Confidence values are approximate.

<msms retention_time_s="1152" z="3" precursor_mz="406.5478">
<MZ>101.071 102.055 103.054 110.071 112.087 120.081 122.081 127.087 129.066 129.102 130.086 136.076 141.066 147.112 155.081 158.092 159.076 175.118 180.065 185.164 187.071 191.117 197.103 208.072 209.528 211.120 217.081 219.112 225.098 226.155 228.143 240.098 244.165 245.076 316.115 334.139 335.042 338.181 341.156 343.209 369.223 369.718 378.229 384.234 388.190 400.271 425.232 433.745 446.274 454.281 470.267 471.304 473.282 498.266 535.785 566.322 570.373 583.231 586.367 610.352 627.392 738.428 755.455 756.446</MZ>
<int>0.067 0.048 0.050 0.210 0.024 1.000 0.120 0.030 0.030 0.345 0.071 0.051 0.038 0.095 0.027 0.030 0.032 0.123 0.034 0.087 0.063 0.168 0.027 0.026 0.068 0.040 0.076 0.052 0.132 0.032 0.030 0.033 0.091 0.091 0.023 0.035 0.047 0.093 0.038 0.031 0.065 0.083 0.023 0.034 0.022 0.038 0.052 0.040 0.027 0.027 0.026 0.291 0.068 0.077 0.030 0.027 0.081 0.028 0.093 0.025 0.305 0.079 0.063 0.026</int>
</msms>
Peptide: FADEQGVARPK
Assignment confidence: very high
Chemical formula: C53H84N16O17; Calculated monoisotopic mass: 1216.6200 Da; Error: +1.3 ppm; Intensity explained: 64%; Cleavages seen: 10 of 10; Observed mass: 1216.622 Da; Order taken from the database: none
Matched peaks: {"Q immonium": 101.071, "E immonium": 102.055, "R-NH3 immonium": 112.087, "F immonium": 120.081, "y1-H2O": 129.102, "y1-NH3": 130.086, "y1": 147.112, "int AD-CO": 159.076, "int AD": 187.071, "a2": 191.117, "int DE-CO": 217.081, "b2": 219.112, "y2-H2O": 226.155, "int AR": 228.143, "y2": 244.165, "int DE": 245.076, "int ADE": 316.115, "b3": 334.139, "y7-NH3 2+": 369.718, "y7 2+": 378.229, "int GVAR": 384.234, "y3": 400.271, "y8-H2O 2+": 433.745, "y4-NH3": 454.281, "y4": 471.304, "y10 2+": 535.785, "y5": 570.373, "y6": 627.392, "y7-NH3": 738.428, "y7": 755.455}

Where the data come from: The digestion used trypsin. The instrument was Q Exactive HF.